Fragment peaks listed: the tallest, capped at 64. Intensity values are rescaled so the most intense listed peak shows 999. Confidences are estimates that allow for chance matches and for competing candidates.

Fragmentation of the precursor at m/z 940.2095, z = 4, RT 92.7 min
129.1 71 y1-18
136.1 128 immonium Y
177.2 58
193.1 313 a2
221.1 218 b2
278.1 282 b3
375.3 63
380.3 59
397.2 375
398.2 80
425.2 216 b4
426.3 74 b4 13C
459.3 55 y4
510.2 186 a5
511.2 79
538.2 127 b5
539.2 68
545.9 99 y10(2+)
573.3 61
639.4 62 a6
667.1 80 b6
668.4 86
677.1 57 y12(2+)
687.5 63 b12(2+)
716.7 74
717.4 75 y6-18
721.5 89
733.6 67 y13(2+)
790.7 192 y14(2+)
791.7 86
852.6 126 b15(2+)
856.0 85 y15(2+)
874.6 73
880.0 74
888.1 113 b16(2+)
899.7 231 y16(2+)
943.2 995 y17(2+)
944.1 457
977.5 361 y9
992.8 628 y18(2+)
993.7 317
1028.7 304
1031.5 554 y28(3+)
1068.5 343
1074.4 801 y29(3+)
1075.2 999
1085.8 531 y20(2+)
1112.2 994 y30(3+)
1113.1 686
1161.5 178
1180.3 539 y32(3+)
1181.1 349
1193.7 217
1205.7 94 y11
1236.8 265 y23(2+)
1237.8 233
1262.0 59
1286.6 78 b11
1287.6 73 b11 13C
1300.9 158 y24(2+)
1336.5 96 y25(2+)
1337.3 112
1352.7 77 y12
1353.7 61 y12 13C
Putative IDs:
1. GYGFIEYEKAQSSQDAVSSMNLFDLGGQYLRVGK, probability 0.99
PTMs: none
Molecular formula: C167H253N43O54S
Theoretical neutral mass: 3756.8094 Da
Precursor error: -0.1 ppm
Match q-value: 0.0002
Source protein: Poly(U)-binding-splicing factor PUF60 (Puf60, Q3UEB3)
Location: 273-306
Measured neutral mass: 3756.809 Da
Residues the ladder does not order: G1-Y2, Y7-K9, S13-Q14, G26-L30, R31-K34

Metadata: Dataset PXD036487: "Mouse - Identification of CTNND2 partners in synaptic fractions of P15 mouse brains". This sample is of Mus musculus origin. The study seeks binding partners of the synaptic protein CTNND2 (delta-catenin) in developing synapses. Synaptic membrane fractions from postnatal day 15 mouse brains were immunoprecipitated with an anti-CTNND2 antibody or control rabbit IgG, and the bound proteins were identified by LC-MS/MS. Recorded for this sample: strain: Swiss; material: brain synaptic membrane fraction; time: postnatal day 15. The proteins were cleaved with trypsin. Instrument used: Orbitrap Fusion. Fragmentation used: HCD. Expect fragment mass errors of up to 0.5 m/z.